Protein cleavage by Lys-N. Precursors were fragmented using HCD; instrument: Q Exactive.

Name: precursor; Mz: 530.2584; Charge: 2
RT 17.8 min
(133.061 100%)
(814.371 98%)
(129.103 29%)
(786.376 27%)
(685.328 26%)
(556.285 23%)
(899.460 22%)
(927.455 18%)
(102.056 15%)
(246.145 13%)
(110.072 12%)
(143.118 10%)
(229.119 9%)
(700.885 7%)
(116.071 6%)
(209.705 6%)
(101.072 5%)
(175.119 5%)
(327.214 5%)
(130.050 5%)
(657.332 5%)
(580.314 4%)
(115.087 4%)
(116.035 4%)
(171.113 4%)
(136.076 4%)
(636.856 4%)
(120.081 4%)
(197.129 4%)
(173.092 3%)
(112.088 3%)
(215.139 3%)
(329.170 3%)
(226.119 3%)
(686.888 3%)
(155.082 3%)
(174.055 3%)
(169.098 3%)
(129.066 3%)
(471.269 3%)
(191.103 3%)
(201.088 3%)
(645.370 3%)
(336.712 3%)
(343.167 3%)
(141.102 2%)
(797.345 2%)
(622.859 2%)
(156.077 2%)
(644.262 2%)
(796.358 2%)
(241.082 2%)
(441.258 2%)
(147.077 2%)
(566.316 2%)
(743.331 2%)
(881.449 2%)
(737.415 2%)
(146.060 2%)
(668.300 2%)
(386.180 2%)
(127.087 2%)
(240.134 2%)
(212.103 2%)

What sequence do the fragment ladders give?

Precursor record: m/z 530.2584 | charge 2+ | neutral mass 1058.502 Da.

b series | from N-terminus | start H+ (1.007):
b2 171.113: +170.106 = a gap that fits A + V, or G + L/I (order open)
b3 327.214: +156.101 = R
b4 441.258: +114.044 = N
b5 556.285: +115.027 = D
b6 685.328: +129.043 = E
b7 814.371: +129.043 = E
b8 927.455: +113.084 = L/I
Last b ion to MH+ minus water: 114.04 = N

Putting the steps together: (170.106 Da)RNDEELN. This is not a full sequence. L is written for L/I.

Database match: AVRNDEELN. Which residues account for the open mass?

- AV: calculated 170.106, observed 170.106
The peptide's calculated mass is 1058.499 Da.

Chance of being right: 99%
Fragment annotation: 102.056 -> imm(E), 112.088 -> imm(R-NH3), 116.035 -> y1-NH3, 133.061 -> y1, 143.118 -> a2, 171.113 -> b2, 229.119 -> y2-NH3, 246.145 -> y2, 327.214 -> b3, 343.167 -> b6(2+), 386.180 -> internal RND, 441.258 -> b4, 556.285 -> b5, 657.332 -> a6, 668.300 -> b6-NH3, 685.328 -> b6, 786.376 -> a7, 796.358 -> b7-H2O, 797.345 -> b7-NH3, 814.371 -> b7, 899.460 -> a8, 927.455 -> b8